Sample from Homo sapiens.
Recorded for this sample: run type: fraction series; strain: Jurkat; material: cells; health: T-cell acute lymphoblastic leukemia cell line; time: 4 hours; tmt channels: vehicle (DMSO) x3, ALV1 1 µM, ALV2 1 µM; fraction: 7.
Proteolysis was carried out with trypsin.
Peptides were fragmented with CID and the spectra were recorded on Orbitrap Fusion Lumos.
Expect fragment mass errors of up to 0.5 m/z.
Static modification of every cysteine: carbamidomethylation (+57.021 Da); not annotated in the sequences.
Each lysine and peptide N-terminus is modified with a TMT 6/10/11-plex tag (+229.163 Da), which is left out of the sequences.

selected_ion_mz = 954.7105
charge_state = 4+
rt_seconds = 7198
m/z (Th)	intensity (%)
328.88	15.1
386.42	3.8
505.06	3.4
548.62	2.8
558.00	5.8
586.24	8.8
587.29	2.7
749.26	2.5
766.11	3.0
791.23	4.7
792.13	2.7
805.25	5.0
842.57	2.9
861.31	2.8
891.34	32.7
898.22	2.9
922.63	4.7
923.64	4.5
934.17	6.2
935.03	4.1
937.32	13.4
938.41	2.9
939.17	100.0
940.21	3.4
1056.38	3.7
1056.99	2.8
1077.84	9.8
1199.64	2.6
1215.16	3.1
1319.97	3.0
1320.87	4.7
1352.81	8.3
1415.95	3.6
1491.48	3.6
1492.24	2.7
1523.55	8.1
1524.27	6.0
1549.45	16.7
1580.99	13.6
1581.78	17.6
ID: unknown